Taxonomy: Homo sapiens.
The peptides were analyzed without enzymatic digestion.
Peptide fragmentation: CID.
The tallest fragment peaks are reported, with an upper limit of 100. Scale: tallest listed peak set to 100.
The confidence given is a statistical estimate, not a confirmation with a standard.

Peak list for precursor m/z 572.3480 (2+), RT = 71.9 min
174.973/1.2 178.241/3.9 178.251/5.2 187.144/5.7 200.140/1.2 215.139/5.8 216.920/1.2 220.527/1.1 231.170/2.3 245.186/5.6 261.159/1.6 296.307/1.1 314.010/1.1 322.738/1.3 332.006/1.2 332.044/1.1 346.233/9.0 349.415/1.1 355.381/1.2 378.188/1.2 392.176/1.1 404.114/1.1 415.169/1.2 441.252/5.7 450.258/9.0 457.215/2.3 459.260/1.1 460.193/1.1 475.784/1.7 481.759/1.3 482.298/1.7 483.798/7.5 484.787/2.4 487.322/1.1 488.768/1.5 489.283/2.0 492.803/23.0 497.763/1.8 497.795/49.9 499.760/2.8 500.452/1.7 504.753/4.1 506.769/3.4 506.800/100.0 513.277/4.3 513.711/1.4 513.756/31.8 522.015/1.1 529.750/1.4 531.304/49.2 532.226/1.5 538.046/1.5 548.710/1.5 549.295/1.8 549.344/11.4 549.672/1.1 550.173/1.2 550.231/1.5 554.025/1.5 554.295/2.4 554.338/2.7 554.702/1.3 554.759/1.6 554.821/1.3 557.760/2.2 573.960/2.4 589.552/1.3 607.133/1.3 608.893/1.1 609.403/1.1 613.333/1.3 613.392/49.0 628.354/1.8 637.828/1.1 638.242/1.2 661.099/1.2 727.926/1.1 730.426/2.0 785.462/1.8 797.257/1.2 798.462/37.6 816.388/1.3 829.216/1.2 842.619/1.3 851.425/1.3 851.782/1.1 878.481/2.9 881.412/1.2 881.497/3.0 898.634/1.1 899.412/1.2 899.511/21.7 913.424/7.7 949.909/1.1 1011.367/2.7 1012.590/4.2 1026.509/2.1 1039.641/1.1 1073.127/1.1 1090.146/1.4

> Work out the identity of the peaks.
506.800,b9 2+
497.795,b9-H2O 2+
531.304,b4
613.392,y6
798.462,b7
899.511,b8
450.258,b8 2+
346.233,y3
215.139,int. IT
187.144,int. IT-CO
441.252,b8-H2O 2+
245.186,y2
1012.590,b9
881.497,b8-H2O
628.354,b5
482.298,int. PGITL

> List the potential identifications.
1. FRNIPGITLL | 99%

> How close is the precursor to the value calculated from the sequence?
m/z (calc) = 572.3479; error = +0.2 ppm.

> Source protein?
Large ribosomal subunit protein uL4 (RPL4, P36578), residues 221 to 230.